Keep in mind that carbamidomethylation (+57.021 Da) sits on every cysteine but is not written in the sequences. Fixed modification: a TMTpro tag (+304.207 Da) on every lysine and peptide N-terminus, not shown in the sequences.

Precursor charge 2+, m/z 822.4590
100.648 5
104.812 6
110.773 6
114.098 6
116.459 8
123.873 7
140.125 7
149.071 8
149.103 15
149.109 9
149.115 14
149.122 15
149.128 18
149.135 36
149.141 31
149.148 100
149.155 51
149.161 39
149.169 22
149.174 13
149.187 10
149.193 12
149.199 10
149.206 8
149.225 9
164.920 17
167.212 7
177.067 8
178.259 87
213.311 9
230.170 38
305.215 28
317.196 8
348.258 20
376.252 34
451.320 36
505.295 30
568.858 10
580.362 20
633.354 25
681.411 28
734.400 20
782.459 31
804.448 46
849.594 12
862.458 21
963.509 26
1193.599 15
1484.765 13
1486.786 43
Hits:
* AEQTQTTEK (99%)
Chemical formula: C57[13C]14H120N14[15N]4O25
Share of listed intensity explained: 30%
Cleavages seen: 8 of 8
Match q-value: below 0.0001
Protein: Laminin subunit alpha-4 (Lama4, P97927)
Organism: Mus musculus
Neutral mass: 1642.903 Da
Order not shown by the fragments: none
Peak labels: cleaved tag 305.215; a1 348.258; b1 376.252; y1 451.320; b2 505.295; y2 580.362; b3 633.354; y3 681.411; b4 734.400; y4 782.459; b5 862.458; b6 963.509; b8 1193.599

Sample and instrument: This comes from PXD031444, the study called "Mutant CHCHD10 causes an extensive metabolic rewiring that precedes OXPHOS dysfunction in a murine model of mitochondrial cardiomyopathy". Sample origin: Mus musculus. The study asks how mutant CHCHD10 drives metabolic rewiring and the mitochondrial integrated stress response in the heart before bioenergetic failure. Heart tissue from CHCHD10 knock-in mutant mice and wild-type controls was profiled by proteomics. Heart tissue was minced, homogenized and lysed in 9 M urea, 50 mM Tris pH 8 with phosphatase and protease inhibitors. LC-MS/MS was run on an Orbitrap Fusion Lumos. Proteins were proteolysed with trypsin. Acquisition: HCD on Orbitrap Fusion Lumos.